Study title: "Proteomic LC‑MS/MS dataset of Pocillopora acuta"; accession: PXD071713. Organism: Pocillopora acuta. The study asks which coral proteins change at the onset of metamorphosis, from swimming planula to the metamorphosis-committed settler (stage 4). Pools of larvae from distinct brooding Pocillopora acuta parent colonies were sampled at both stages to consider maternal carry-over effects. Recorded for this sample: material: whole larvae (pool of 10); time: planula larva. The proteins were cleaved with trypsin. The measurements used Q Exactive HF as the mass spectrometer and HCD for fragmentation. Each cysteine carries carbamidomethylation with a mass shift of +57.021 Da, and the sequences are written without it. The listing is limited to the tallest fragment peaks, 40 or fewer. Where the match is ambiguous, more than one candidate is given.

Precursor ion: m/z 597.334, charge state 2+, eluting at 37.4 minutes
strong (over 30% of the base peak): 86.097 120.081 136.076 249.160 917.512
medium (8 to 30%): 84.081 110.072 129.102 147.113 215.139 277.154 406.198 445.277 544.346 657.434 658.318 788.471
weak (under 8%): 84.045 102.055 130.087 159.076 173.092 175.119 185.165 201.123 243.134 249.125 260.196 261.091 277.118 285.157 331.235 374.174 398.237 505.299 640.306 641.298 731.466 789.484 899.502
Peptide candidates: {"YIEMIVNAIK": "99%"}
Modifications: none | Molecular formula: C55H92N12O15S | Theoretical neutral mass: 1192.6526 Da | Intensity explained: 79% | From protein: H15 domain-containing protein (PMEA_00001597, A0AAU9WA82) | Observed mass: 1192.653 Da | Residues whose order the peaks leave open: Y1-I2
Fragment annotation:
- 84.045: immonium E-18
- 84.081: immonium K-17
- 86.097: immonium L/I
- 102.055: immonium E
- 129.102: y1-18
- 130.087: y1-17
- 136.076: immonium Y
- 147.113: y1
- 215.139: IE-28 internal
- 243.134: IE internal
- 249.160: a2
- 260.196: y2
- 261.091: EM internal
- 277.154: b2
- 285.157: VNA internal
- 331.235: y3
- 374.174: IEM internal
- 406.198: b3
- 445.277: y4
- 544.346: y5
- 657.434: y6
- 788.471: y7
- 899.502: y8-18
- 917.512: y8